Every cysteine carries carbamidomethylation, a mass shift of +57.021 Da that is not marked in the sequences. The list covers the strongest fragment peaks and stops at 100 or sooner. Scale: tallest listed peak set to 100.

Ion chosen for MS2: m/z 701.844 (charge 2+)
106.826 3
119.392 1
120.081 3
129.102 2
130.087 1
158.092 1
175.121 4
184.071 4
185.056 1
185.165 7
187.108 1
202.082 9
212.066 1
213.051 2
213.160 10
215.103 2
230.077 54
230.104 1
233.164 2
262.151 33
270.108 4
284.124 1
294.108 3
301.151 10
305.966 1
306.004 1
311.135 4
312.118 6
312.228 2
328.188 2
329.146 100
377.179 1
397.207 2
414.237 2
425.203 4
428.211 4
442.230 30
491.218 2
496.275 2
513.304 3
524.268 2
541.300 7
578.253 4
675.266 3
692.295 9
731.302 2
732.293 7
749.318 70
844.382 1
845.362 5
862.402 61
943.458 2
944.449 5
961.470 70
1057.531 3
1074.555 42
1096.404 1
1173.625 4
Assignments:
158.092 y1-NH3
175.121 y1
185.165 internal VI-CO
187.108 internal DV-CO
202.082 a2
212.066 b2-H2O
213.051 b2-NH3
213.160 internal VI
215.103 internal DV
230.077 b2
262.151 y2
301.151 a3
311.135 b3-H2O
312.118 b3-NH3
312.228 internal VIV
328.188 internal DVI
329.146 b3
377.179 y3
414.237 a4
425.203 b4-NH3
442.230 b4
491.218 y4
513.304 a5
524.268 b5-NH3
541.300 b5
578.253 y5
675.266 y6-NH3
692.295 y6
731.302 y7-H2O
732.293 y7-NH3
749.318 y7
862.402 y8
943.458 y9-H2O
944.449 y9-NH3
961.470 y9
1057.531 y10-NH3
1074.555 y10
1173.625 y11
Candidates, best first:
* NDVIVLGNSNDSR | uncertain
* NDVLVLGNSNDSR | uncertain

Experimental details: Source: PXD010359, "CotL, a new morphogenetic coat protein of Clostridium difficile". Sampled organism(s): Clostridioides difficile 630. Experimental condition: strain: 630; material: spores; extract: total spore proteins, urea 8 M. Digestion enzyme: trypsin. Which instrument and fragmentation? Q Exactive HF and HCD.